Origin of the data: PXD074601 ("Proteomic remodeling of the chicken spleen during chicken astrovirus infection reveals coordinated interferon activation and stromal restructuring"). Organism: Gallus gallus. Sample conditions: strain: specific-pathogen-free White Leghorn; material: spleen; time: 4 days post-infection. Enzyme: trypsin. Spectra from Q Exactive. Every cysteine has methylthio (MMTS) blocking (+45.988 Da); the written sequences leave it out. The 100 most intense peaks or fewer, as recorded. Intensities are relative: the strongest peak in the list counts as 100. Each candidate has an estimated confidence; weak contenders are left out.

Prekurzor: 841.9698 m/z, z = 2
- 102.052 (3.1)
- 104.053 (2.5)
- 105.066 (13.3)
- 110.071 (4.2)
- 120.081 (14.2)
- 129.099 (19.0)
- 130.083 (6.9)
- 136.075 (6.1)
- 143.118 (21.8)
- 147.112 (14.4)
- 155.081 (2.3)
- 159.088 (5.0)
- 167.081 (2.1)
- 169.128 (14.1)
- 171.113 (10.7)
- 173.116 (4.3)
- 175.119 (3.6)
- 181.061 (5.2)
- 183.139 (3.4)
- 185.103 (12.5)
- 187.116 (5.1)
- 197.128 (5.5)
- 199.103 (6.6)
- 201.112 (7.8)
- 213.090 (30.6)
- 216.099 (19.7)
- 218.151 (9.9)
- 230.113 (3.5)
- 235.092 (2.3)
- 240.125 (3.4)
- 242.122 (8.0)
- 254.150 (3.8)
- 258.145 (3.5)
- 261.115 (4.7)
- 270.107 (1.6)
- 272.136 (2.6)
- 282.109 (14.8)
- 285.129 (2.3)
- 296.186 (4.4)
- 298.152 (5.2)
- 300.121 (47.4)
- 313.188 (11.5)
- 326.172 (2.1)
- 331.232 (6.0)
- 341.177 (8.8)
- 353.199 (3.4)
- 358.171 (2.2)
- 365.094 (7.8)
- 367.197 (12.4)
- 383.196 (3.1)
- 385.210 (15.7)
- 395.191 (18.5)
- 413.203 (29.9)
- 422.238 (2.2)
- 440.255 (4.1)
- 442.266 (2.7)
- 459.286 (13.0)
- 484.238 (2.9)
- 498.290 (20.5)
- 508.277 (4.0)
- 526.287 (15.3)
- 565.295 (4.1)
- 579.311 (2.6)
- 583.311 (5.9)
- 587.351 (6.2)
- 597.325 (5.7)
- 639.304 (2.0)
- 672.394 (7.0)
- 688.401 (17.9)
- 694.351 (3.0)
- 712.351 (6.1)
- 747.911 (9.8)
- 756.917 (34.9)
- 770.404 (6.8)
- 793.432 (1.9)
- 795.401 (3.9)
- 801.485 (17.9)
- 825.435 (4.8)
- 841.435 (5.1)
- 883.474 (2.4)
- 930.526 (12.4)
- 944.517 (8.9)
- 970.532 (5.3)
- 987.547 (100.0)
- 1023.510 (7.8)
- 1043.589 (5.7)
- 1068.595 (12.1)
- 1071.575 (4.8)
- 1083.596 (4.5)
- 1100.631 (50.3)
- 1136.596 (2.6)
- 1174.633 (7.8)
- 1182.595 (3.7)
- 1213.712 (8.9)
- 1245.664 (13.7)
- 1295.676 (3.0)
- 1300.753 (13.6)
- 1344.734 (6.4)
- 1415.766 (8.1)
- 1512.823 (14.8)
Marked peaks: 147.112 = y1 | 218.151 = y2 | 331.232 = y3 | 459.286 = y4 | 587.351 = y5 | 688.401 = y6 | 801.485 = y7 | 930.526 = y8 | 987.547 = y9 | 1100.631 = y10 | 1213.712 = y11 | 1300.753 = y12 | 1415.766 = y13 | 1512.823 = y14 | 756.917 = y14²⁺ | 171.113 = b2 | 383.196 = b4 | 583.311 = b6 | 442.266 = y4-NH3 | 970.532 = y9-NH3 | 1083.596 = y10-NH3 | 747.911 = y14-H2O²⁺ | 565.295 = b6-H2O | 143.118 = a2 | 197.128 = int(VP) | 230.113 = int(TQ) | 282.109 = int(PDS-H2O) | 300.121 = int(PDS) | 313.188 = int(QLA) | 358.171 = int(TQQ) | 413.203 = int(PDSL) | 526.287 = int(PDSLL)
Peptide call: AVPDSLLGELTQQLAK (0.99)
Modified residues: none
Elemental formula: C74H127N19O25
Calculated mass: 1681.9251 Da
Bond coverage: 14 of 15
Protein match: Macrophage migration inhibitory factor (MIF, Q02960)
Position in protein: 14-29
Protein's organism: Gallus gallus